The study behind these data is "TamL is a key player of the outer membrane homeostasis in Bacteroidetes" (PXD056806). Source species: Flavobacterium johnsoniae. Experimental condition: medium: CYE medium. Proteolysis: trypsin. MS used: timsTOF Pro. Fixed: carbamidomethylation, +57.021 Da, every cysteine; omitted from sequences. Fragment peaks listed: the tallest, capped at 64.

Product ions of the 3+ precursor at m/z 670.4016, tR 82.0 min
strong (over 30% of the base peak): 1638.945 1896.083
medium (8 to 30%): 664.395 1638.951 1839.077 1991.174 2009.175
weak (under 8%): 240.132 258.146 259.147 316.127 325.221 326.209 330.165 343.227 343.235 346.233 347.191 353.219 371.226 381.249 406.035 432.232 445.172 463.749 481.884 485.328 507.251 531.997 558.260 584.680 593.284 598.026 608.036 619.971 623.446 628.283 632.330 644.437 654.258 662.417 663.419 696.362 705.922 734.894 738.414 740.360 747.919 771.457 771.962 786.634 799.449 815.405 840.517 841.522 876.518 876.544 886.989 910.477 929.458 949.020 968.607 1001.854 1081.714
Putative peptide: LGSLPMSEILKPVIALAEK
Chance of being right: 0.90
Could also be: none in contention
Modifications: none | Chemical formula: C92H161N21O26S | Calculated monoisotopic mass: 2008.1642 Da | Precursor mass error: +9.3 ppm | Explained intensity: 45% | Cleavages seen: 12 of 18 | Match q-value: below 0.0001 | Protein match: Glutathione hydrolase proenzyme (SAMN05444388_11428, A0A1M5UKB5) | Protein positions: 143-161 | Organism: Flavobacterium johnsoniae
Ions assigned: b3-H2O = 240.132 | b3 = 258.146 | KPV internal = 325.221 | y3-NH3 = 330.165 | a4 = 343.235 | y3 = 347.191 | b4-H2O = 353.219 | b4 = 371.226 | PVIA internal = 381.249 | PMSE internal = 445.172 | PMSEI internal = 558.260 | y16³⁺ = 584.680 | y12²⁺ = 662.417 | parent-H2O³⁺ = 664.395 | y13²⁺ = 705.922 | y14²⁺ = 771.457 | y14²⁺ iso1 = 771.962 | b8 = 815.405 | y8 = 840.517 | y16²⁺ = 876.518 | b9-H2O = 910.477 | y9 = 968.607 | y10 = 1081.714 | y15 = 1638.951 | y17 = 1839.077 | y18 = 1896.083 | parent = 2009.175